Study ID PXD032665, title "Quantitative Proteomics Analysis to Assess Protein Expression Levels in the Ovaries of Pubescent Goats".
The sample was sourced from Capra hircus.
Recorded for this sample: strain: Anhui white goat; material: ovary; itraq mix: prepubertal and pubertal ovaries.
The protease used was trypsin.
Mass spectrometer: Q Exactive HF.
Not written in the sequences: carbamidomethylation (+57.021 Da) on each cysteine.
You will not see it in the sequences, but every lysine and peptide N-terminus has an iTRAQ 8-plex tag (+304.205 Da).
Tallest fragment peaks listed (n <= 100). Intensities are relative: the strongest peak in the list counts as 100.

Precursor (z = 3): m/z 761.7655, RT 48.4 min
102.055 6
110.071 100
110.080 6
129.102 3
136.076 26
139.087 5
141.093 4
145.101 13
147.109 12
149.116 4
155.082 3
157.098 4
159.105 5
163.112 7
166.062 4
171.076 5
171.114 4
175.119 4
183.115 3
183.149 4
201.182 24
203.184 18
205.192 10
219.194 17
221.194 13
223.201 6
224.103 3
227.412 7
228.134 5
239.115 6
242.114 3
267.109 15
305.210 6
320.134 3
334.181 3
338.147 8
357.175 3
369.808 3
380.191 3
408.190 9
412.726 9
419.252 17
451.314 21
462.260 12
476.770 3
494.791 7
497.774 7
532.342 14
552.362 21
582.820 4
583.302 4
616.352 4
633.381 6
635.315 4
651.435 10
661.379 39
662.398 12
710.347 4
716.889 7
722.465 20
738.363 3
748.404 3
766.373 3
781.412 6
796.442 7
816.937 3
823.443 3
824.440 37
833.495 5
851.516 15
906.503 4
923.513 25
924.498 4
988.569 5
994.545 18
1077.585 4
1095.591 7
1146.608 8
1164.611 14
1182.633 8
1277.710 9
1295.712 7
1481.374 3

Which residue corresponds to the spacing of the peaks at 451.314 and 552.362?
The peaks are 101.048 apart, matching threonine (T) with residue mass 101.048.

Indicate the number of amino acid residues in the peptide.
It has 15 residues.

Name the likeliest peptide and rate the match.
NLEYVATSIHEAVTK
Estimated confidence: 0.99

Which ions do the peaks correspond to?
m/z 102.055: imm E
m/z 110.071: imm H
m/z 136.076: imm Y
m/z 171.114: internal-VA
m/z 239.115: internal-HE-CO
m/z 267.109: internal-HE
m/z 305.210: tag ion
m/z 320.134: internal-HEA-H2O
m/z 338.147: internal-HEA
m/z 380.191: internal-IHE
m/z 419.252: b1
m/z 451.314: y1
m/z 494.791: y6++
m/z 532.342: b2
m/z 552.362: y2
m/z 633.381: a3
m/z 651.435: y3
m/z 661.379: b3
m/z 716.889: b10++
m/z 722.465: y4
m/z 781.412: b11++
m/z 816.937: b12++
m/z 824.440: b4
m/z 833.495: y5-H2O
m/z 851.516: y5
m/z 906.503: b5-NH3
m/z 923.513: b5
m/z 924.498: y14-NH3++
m/z 988.569: y6
m/z 994.545: b6
m/z 1077.585: b7-H2O
m/z 1095.591: b7
m/z 1164.611: b8-H2O
m/z 1182.633: b8
m/z 1277.710: b9-H2O
m/z 1295.712: b9

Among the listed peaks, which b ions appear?
b1, b2, b3, b4, b5, b6, b7, b8, b9, b10, b11 and b12.

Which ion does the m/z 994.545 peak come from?
m/z 994.545 is labelled b6, which refers to the first 6 residues (NLEYVA), charge 1+.

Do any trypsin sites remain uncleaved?
No missed cleavages.

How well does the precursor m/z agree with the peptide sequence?
Calculated m/z 761.7650 implies an error of +0.7 ppm.